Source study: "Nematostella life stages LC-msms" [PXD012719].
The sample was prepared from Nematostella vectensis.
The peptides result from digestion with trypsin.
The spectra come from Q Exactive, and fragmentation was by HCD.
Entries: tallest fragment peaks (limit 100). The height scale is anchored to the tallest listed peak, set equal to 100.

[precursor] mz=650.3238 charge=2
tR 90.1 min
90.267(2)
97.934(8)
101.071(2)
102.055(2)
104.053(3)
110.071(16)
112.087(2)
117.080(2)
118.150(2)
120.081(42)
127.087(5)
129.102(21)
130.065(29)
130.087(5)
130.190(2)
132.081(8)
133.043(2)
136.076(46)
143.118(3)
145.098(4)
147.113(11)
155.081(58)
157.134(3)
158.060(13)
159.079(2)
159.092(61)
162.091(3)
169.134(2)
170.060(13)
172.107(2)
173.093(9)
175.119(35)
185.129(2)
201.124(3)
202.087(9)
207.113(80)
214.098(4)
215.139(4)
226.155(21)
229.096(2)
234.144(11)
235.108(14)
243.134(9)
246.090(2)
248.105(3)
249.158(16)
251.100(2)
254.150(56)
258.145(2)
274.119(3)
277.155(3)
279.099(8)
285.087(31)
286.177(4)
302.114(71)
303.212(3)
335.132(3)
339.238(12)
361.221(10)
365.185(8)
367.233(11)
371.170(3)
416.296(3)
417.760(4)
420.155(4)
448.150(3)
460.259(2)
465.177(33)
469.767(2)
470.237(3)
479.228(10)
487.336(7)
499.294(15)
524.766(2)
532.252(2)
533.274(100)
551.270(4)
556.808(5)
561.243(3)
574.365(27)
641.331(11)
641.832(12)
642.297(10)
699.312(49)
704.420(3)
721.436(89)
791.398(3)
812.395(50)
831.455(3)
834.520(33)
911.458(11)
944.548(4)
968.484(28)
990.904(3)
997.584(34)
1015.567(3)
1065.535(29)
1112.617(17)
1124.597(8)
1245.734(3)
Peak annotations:
m/z 147.11: y(1)
m/z 234.14: y(2)
m/z 365.19: y(3)
m/z 479.23: y(4)
m/z 699.31: y(6)
m/z 812.40: y(7)
m/z 911.46: y(8)
m/z 968.48: y(9)
m/z 1065.54: y(10)
m/z 533.27: y(10)²⁺
m/z 235.11: b(2)
m/z 129.10: y(1)-H2O
m/z 130.09: y(1)-NH3
m/z 371.17: b(4)-H2O
m/z 470.24: b(5)-H2O
m/z 207.11: a(2)
m/z 254.15: int. PGV
m/z 335.13: int. GYN
m/z 367.23: int. PGVL
m/z 104.05: M immonium
m/z 120.08: F immonium
m/z 136.08: Y immonium
Sequence: SFPGVLGYNMSK
Estimated confidence: near certain, 99%
Competing matches: nothing close
Mods: none
Molecular formula: C59H90N14O17S
Explained intensity: 41%
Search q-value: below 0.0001
Species: Nematostella vectensis
Neutral mass: 1298.633 Da
Order taken from the database: S1-F2, G7-Y8